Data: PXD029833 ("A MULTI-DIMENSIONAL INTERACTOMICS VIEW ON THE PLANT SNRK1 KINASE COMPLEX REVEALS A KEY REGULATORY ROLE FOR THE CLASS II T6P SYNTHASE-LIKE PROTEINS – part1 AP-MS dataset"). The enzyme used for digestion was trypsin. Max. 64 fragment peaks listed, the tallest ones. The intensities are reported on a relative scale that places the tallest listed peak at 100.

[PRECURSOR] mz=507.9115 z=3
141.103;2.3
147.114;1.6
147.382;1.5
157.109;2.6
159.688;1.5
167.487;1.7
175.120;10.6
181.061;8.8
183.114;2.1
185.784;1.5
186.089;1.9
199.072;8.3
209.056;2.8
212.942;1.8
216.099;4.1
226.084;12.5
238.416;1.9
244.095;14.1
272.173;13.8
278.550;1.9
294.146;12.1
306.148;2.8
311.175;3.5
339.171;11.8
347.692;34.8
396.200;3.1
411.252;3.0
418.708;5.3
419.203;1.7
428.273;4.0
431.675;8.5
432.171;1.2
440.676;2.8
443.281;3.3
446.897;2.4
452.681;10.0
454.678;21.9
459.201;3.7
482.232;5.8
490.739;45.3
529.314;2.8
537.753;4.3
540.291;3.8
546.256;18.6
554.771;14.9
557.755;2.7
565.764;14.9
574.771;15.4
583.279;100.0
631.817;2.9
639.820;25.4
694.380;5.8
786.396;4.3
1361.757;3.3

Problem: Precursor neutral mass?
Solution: Using (m/z − 1.00728) × 3, the mass is 1520.713 Da.

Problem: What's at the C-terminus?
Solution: R = arginine.

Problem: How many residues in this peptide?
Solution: It has 13 residues.

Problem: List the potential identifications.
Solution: ENLGQGNDHERPR [99%]

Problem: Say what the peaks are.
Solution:
y1	175.120
y2	272.173
y3	428.273
y5	694.380
y5^2	347.692
y8^2	490.739
y9^2	554.771
y10^2	583.279
y11^2	639.820
b2	244.095
y1-H2O	157.109
y3-NH3	411.252
y4-NH3	540.291
y6-H2O^2	396.200
y8-NH3^2	482.232
y9-NH3^2	546.256
y10-NH3^2	574.771
b2-H2O	226.084
b3-H2O	339.171
a2	216.099
int GQ	186.089

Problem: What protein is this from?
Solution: Polyadenylation and cleavage factor homolog 4 (PCFS4, Q0WPF2), residues 301 to 313.

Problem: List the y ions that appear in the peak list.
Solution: y1, y2, y3, y5, y8, y9, y10 and y11.

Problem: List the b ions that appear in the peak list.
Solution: b2.